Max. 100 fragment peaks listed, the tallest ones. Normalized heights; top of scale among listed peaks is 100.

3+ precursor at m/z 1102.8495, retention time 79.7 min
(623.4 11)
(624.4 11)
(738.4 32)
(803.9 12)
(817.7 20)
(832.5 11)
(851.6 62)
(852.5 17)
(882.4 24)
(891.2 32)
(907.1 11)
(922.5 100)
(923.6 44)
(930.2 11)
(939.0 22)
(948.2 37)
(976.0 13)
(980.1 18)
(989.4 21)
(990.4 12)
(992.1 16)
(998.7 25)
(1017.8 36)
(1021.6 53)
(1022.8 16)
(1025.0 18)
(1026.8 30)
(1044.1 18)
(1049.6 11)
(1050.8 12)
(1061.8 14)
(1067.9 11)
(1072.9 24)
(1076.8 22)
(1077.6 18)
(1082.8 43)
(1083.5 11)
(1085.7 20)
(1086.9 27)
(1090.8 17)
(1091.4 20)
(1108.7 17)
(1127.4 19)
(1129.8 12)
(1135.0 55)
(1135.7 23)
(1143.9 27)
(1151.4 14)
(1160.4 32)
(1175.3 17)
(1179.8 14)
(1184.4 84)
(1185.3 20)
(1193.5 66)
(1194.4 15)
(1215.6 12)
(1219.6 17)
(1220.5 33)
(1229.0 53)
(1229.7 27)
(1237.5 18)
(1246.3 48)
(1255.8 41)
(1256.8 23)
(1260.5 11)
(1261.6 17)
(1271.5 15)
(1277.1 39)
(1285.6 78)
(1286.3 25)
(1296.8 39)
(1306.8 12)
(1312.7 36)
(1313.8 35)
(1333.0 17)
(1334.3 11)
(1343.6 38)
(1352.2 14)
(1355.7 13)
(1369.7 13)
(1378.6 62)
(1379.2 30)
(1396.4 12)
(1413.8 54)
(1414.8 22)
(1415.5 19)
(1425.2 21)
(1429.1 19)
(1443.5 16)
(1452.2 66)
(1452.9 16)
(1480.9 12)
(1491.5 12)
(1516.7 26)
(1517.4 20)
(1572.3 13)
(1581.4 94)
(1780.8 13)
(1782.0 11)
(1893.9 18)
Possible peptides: {"SELEEQTGDDRPFEFITGFSVALDAFEEK": 0.99}
Mods: none | Calculated mass: 3305.5252 Da | Intensity explained: 40% | Bond coverage: 14 of 28 | Measured neutral mass: 3305.527 Da
Peaks accounted for:
y8 922.5
b23++ 1285.6
b21++ 1193.5
b25++ 1378.6
y7 851.6
y13 1413.8
b22++ 1229.0
y9 1021.6
y8 isotope 923.6
y11 1255.8
b18-H2O++ 1017.8
y12 1312.7
y12 isotope 1313.8
b15++ 891.2
y6 738.4
b18++ 1026.8
b20++ 1143.9
y11 isotope 1256.8
y13 isotope 1414.8
b9 989.4
y25++ 1425.2
b16 1893.9
y7 isotope 852.5
y10 1108.7
y9 isotope 1022.8
b15 1780.8
b9 isotope 990.4
y5 623.4
b11 1260.5
b15 isotope 1782.0

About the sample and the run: Seven gut bacterial species were grown in YCFA medium with wheat straw fiber or fructose as single cultures, pairwise cultures and four-member consortia to test how community partners reshape each species' proteome. Cell pellets and culture supernatants were profiled by GeLC-MS/MS or fractionated shotgun proteomics. The enzyme used for digestion was trypsin. MS/MS fragmentation: CID. Expect fragment mass errors of up to 0.5 m/z.